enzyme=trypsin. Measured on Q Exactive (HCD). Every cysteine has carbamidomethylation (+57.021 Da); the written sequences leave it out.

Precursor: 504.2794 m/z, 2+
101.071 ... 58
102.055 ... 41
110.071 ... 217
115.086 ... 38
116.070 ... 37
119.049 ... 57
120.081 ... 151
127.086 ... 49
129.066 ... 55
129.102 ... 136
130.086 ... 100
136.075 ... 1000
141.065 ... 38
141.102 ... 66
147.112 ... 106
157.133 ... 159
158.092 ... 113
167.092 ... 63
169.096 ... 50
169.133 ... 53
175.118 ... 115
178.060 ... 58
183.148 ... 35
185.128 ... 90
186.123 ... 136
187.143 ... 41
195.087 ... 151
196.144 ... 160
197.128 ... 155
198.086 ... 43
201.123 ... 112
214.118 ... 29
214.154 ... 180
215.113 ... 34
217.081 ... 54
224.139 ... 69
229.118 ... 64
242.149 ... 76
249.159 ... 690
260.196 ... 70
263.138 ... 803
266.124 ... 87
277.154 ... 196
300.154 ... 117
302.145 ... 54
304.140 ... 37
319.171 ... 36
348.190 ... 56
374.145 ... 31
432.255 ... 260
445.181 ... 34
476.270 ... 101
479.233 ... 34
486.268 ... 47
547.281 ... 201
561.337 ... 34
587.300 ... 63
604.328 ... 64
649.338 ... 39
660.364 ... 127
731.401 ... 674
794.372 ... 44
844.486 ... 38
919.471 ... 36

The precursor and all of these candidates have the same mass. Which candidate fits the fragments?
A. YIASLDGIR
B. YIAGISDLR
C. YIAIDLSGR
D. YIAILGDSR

C: YIAIDLSGR. Matching b and y ions: 6 for A, 6 for B, 9 for C and 7 for D.

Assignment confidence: high
What each peak is:
y1: 175.12
y3: 319.17
y4: 432.26
y5: 547.28
y6: 660.36
y7: 731.40
y8: 844.49
b2: 277.15
b3: 348.19
y1-NH3: 158.09
y2-NH3: 215.11
y3-NH3: 302.15
a2: 249.16
IA-CO internal: 157.13
IA internal: 185.13
LS internal: 201.12
ID internal: 229.12
AID internal: 300.15
Imm-Y: 136.08